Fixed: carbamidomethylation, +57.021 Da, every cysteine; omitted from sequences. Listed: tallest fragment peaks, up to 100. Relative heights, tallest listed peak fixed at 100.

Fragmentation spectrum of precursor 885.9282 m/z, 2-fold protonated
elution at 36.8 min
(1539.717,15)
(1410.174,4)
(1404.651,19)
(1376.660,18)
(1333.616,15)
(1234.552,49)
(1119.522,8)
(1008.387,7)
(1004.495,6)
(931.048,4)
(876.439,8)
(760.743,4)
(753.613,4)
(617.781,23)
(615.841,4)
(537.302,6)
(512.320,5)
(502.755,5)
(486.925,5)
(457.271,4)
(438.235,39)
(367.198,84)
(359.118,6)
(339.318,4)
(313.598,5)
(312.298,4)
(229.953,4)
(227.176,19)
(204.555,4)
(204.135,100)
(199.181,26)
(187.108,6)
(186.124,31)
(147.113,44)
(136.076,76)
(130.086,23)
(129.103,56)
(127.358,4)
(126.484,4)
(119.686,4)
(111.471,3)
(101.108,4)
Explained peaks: 101.108 imm. K; 129.103 y1-H2O; 130.086 y1-NH3; 136.076 imm. Y; 147.113 y1; 186.124 y2-H2O; 187.108 y2-NH3; 199.181 a2; 204.135 y2; 227.176 b2; 359.118 int. QDD; 367.198 y3; 438.235 y4; 502.755 b8 2+; 512.320 b4; 537.302 y5; 617.781 b10 2+; 876.439 b7; 1004.495 b8; 1119.522 b9; 1234.552 b10; 1333.616 b11; 1376.660 a12; 1404.651 b12
Candidate peptides:
1) LIERCGFQDDVAYGK - 99%
Modifications: only the fixed ones; Chemical formula: C77H119N21O25S; Monoisotopic mass: 1769.8407 Da; Intensity explained: 89%; Bond coverage: 10 of 14; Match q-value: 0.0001; Source protein: Unconventional myosin-Id (Myo1d, Q5SYD0); Position in protein: 662-676; Order taken from the database: E3-R4, C5-F7

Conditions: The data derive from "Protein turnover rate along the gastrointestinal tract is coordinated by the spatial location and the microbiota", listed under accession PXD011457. Sample: Mus musculus. The study measures protein turnover and expression of intestinal epithelial cell proteins in mice by in vivo stable isotope labelling over time. Five intestinal segments are compared, and germ-free mice are compared with conventionally raised mice. Conditions of this sample: fraction: SAX fraction pH 3. enzyme=trypsin. Fragmented by HCD.